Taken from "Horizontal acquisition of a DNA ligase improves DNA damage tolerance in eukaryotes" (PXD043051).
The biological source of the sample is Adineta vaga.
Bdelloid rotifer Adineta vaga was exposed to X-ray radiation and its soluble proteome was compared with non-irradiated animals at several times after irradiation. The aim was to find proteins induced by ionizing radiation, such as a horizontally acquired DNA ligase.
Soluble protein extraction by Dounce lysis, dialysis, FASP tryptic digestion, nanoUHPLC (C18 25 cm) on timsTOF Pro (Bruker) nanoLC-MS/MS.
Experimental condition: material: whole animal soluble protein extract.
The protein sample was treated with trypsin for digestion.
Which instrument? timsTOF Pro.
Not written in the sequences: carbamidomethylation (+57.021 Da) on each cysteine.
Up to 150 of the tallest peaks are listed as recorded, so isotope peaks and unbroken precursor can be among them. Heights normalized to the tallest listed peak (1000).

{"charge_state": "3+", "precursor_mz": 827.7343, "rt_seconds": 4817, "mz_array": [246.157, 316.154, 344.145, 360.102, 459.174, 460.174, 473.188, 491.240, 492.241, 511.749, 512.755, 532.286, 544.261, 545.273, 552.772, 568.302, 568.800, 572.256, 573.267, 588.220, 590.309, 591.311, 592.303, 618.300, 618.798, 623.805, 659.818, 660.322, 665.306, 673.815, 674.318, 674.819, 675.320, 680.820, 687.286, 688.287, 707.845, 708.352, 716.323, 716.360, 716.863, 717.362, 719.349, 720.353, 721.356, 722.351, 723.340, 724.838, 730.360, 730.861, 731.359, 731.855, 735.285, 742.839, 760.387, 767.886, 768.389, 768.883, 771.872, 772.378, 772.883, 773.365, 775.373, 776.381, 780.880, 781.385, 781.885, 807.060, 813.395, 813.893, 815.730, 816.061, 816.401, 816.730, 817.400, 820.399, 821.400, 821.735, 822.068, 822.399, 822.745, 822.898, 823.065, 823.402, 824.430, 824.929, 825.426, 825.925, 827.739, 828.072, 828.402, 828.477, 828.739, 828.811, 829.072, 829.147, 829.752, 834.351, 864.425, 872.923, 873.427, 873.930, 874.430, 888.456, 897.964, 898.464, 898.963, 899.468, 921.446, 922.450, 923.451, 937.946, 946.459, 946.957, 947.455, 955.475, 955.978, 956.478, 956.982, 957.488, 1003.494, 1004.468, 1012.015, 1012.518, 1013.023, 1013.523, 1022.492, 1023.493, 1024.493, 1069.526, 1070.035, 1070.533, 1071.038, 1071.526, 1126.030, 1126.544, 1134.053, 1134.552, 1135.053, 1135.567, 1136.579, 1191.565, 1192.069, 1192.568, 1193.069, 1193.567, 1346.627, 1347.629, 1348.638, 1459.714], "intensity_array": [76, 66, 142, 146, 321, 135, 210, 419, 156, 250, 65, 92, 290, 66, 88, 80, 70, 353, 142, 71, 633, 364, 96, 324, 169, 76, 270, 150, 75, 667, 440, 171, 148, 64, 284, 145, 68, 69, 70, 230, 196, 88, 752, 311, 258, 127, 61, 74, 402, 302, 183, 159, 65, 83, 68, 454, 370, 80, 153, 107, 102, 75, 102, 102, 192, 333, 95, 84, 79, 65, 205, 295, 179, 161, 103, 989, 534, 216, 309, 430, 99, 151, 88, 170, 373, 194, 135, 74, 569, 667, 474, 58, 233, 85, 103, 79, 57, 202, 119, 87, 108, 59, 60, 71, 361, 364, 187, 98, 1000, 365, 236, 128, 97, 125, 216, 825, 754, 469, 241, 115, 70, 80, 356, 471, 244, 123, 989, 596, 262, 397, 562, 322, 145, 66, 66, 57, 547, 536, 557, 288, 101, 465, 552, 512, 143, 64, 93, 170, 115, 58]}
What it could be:
* VDEDLDFLRDQITTTEVNMAR (0.99)
Mods: none | Chemical formula: C104H169N29O39S | Precursor error: -1.7 ppm | Intensity explained: 80% | Bond coverage: 16 of 20 | Precursor neutral mass: 2480.181 Da | Residues the ladder does not order: R9-Q11, N18-M19, A20-R21
Explained peaks:
246.16: y2
316.15: a3
344.15: b3
360.10: internal DED
459.17: b4
460.17: b4 iso1
473.19: internal DEDL
491.24: y4
492.24: y4 iso1
511.75: y9++
532.29: internal DFLR
544.26: a5
572.26: b5
590.31: y5
591.31: y5 iso1
623.81: y11-NH3++
665.31: b11-NH3++
673.82: b11++
674.32: b11++ iso1
674.82: b11++ iso2
675.32: b11++ iso3
687.29: b6
688.29: b6 iso1
719.35: y6
720.35: y6 iso1
721.36: y6 iso2
730.36: b12++
730.86: b12++ iso1
731.36: b12++ iso2
731.86: b12++ iso3
767.89: y13++
768.39: y13++ iso1
771.87: b13-H2O++
772.38: b13-H2O++ iso1
772.88: b13-H2O++ iso2
780.88: b13++
781.39: b13++ iso1
781.89: b13++ iso2
820.40: y7
821.40: y7 iso1
822.40: y7 iso2
824.43: y14++
824.93: y14++ iso1
825.43: y14++ iso2
825.93: y14++ iso3
827.74: parent+++
828.07: parent+++ iso1
828.40: parent+++ iso2
828.74: parent+++ iso3
834.35: b7
872.92: b15-H2O++
873.43: b15-H2O++ iso1
873.93: b15-H2O++ iso2
874.43: b15-H2O++ iso3
897.96: y15++
898.46: y15++ iso1
898.96: y15++ iso2
899.47: y15++ iso3
921.45: y8
922.45: y8 iso1
923.45: y8 iso2
937.95: b16-NH3++
946.46: b16++
946.96: y16-NH3++
947.46: y16-NH3++ iso1
955.48: y16++
955.98: y16++ iso1
956.48: y16++ iso2
956.98: y16++ iso3
1003.49: y17-NH3++
1012.02: y17++
1012.52: y17++ iso1
1013.02: y17++ iso2
1013.52: y17++ iso3
1022.49: y9
1023.49: y9 iso1
1024.49: y9 iso2
1069.53: y18++
1070.04: y18++ iso1
1070.53: y18++ iso2
1071.04: y18++ iso3
1134.05: y19++
1134.55: y19++ iso1
1135.05: y19++ iso2
1191.57: y20++
1192.07: y20++ iso1
1192.57: y20++ iso2
1193.07: y20++ iso3
1346.63: b11
1459.71: b12